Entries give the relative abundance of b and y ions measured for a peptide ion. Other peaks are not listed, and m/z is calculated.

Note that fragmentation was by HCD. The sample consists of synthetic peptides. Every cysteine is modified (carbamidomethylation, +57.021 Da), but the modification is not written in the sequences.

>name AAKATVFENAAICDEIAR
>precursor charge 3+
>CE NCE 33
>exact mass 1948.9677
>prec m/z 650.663
n	m/z	Intensität	Zuordnung
1	143.081	3	b2
2	175.119	11	y1
3	246.156	9	y2
4	271.176	1	b3
5	342.214	6	b4
6	359.240	8	y3
7	382.174	8	y6++
8	409.724	3	b8++
9	438.716	4	y7++
10	443.261	5	b5
11	466.745	10	b9++
12	488.283	25	y4
13	502.264	13	b10++
14	542.330	18	b6
15	603.310	30	y5
16	689.398	12	b7
17	763.340	100	y6
18	818.441	13	b8
19	876.424	72	y7
20	904.454	1	y16++
21	932.484	11	b9
22	947.461	45	y8
23	1003.521	7	b10
24	1018.499	8	y9
25	1074.558	10	b11
26	1132.542	5	y10

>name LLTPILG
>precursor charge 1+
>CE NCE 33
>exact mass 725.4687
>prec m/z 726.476
n	m/z	Intensität	Zuordnung
1	189.123	17	y2
2	227.175	39	b2
3	302.207	6	y3
4	328.223	18	b3
5	399.260	100	y4
6	425.276	23	b4
7	500.308	21	y5
8	538.360	15	b5
9	651.444	4	b6

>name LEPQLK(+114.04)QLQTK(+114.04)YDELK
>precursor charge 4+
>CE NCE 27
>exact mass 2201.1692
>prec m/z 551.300
n	m/z	Intensität	Zuordnung
1	147.113	6	y1
2	243.134	39	b2
3	260.197	10	y2
4	389.239	4	y3
5	412.237	2	b6++
6	455.237	2	y6++
7	468.245	2	b4
8	476.267	1	b7++
9	504.266	7	y4
10	505.761	8	y7++
11	541.290	1	y11+++
12	569.791	3	y8++
13	581.329	6	b5
14	626.333	4	y9++
15	647.362	5	b10++
16	654.021	100	y14+++
17	667.330	15	y5
18	690.362	3	y10++
19	811.431	5	y11++
20	823.467	2	b6
21	867.973	6	y12++
22	907.476	2	b13++
23	909.468	5	y6
24	1010.515	15	y7
25	1138.574	4	y8
26	1251.658	1	y9

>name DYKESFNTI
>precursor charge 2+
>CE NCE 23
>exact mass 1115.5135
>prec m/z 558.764
n	m/z	Intensität	Zuordnung
1	132.102	62	y1
2	233.150	89	y2
3	279.098	32	b2
4	347.193	12	y3
5	385.671	1	b6++
6	407.193	8	b3
7	442.693	26	b7++
8	493.217	100	b8++
9	494.261	5	y4
10	501.251	2	y8++
11	536.235	15	b4
12	581.293	3	y5
13	623.267	25	b5
14	710.336	5	y6
15	770.336	35	b6
16	838.430	55	y7
17	884.378	85	b7
18	985.426	57	b8

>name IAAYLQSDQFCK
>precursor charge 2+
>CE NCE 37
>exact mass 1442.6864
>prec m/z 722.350
n	m/z	Intensität	Zuordnung
1	147.113	8	y1
2	185.128	100	b2
3	256.166	55	b3
4	307.143	47	y2
5	419.229	10	b4
6	454.212	26	y3
7	582.270	15	y4
8	697.297	10	y5
9	784.329	27	y6
10	912.388	12	y7
11	1025.472	14	y8
12	1188.535	5	y9
13	1259.573	5	y10
14	1330.610	2	y11

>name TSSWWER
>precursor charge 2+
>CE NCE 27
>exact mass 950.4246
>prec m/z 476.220
n	m/z	Intensität	Zuordnung
1	175.119	9	y1
2	189.087	29	b2
3	276.119	1	b3
4	304.162	9	y2
5	338.664	4	y4++
6	382.180	3	y5++
7	425.696	1	y6++
8	490.241	46	y3
9	676.320	40	y4
10	763.352	100	y5
11	850.384	24	y6

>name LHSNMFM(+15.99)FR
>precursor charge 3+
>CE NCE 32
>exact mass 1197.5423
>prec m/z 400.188
n	m/z	Intensität	Zuordnung
1	175.119	47	y1
2	251.150	86	b2
3	308.649	4	y4++
4	322.187	73	y2
5	338.182	16	b3
6	452.225	58	b4
7	469.223	100	y3
8	583.266	49	b5
9	616.291	40	y4
10	730.334	5	b6
11	747.332	1	y5